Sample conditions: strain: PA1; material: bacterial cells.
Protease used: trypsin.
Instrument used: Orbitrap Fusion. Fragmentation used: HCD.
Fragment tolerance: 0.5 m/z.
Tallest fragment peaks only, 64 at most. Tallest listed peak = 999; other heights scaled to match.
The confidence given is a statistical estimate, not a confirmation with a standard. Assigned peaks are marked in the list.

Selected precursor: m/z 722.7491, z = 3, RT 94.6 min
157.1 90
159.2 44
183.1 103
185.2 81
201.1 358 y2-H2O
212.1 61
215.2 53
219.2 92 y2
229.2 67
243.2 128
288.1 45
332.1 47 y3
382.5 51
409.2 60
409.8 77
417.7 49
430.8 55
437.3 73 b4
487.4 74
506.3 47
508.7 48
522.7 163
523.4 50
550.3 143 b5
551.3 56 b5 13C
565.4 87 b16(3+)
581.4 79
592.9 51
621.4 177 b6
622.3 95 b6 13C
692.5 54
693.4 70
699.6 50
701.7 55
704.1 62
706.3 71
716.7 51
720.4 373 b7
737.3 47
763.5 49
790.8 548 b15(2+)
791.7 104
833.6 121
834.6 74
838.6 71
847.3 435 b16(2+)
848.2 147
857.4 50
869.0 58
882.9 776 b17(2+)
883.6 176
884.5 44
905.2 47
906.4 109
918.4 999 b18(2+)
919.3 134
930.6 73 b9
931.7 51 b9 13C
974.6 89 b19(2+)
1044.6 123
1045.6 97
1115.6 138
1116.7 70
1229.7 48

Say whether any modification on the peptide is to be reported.
No, none.

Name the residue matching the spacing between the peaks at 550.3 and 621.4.
Difference 71.1, in line with alanine (A) (residue mass 71.0).

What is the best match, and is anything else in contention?
HGELIAVPLPLRDPALAALEA
Confidence: secure, 99%

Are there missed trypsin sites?
Cleavage was missed after R12, for a total of 1.

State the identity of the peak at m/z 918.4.
m/z: 918.4 | Ion: b18(2+) | Description: the first 18 residues (HGELIAVPLPLRDPALAA), charge 2+

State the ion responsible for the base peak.
m/z 918.4 is identified as b18(2+), representing the first 18 residues (HGELIAVPLPLRDPALAA), charge 2+.